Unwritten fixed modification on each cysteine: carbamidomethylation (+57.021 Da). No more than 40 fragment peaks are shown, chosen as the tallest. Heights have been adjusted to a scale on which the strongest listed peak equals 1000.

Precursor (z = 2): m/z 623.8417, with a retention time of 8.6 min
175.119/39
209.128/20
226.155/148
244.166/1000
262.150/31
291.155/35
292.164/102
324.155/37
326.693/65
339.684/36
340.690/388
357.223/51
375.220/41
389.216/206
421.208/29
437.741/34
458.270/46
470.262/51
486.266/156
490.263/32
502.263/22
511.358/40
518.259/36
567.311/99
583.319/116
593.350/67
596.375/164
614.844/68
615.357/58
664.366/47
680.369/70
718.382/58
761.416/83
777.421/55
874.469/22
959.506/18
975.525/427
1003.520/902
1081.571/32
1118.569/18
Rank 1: VTREPPPPEPK
Posterior probability: 99%
Mods: none
Calculated monoisotopic mass: 1245.6717 Da
Share of listed intensity explained: 85%
Cleavages seen: 7 of 10
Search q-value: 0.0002
Measured neutral mass: 1245.669 Da
Ion assignments: 244.17 -> y2 | 1003.52 -> b9 | 975.53 -> a9 | 340.69 -> b6(2+) | 389.22 -> b7(2+) | 486.27 -> b4 | 226.16 -> y2-H2O | 583.32 -> b5 | 292.16 -> b5(2+) | 567.31 -> y5 | 761.42 -> y7 | 680.37 -> b6 | 614.84 -> parent-H2O(2+) | 777.42 -> b7 | 357.22 -> b3 | 470.26 -> y4 | 664.37 -> y6 | 458.27 -> a4 | 324.16 -> EPP internal | 518.26 -> PPPPE internal | 437.74 -> b8(2+) | 421.21 -> EPPP internal | 874.47 -> b8 | 502.26 -> b9(2+)

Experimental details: This one is from Mustela nigripes. The sample: material: semen (pooled by diet group); method: C18 nanoLC 60 min, Orbitrap Exploris 480, data-dependent acquisition. Proteins were subjected to digestion with trypsin.